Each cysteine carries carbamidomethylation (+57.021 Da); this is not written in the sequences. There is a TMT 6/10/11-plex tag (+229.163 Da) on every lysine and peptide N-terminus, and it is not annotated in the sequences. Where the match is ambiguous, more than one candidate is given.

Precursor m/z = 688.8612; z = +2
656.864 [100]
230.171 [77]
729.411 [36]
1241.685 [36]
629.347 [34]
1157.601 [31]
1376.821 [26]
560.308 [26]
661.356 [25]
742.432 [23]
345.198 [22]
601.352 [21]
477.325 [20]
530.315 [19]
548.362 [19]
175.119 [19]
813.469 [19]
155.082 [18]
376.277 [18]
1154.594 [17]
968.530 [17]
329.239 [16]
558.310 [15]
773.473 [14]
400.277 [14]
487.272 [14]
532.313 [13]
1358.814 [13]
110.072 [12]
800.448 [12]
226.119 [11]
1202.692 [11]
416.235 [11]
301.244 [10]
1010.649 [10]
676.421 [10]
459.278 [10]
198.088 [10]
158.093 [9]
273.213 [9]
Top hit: DAAAALAAM[+15.9949]NGR (confidence 0.99)
Chemical formula: C53[13C]4H98N17[15N]O19S | Calculated mass: 1375.7081 Da | Mass error: -0.2 ppm | Backbone bonds with an ion: 8 of 11 | From protein: Nucleolysin TIAR (TIAL1, Q01085) | Organism: Homo sapiens | Measured neutral mass: 1375.708 Da
Explained peaks:
656.864: prec-CH4SO++
230.171: tag ion
629.347: b5+
742.432: b6+
345.198: b1+
601.352: a5+
530.315: a4+
175.119: y1+
813.469: b7+
968.530: y11-CH4SO+
558.310: b4+
487.272: b3+
416.235: b2+
459.278: a3+
158.093: y1-NH3+

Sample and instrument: Sample organism: Homo sapiens. Sample details: strain: iPSC line with NKX2-1 GFP and SFTPC tdTomato reporters; material: iPSC-derived alveolar epithelial type 2 cells; genotype: doxycycline-inducible KRAS G12D in AAVS1; extract: whole proteome; tmt mix: doxycycline vs vehicle. Protease: trypsin. Spectra from Q Exactive HF-X. Fragment m/z values are singly charged equivalents where a charge could be assigned, and as recorded otherwise.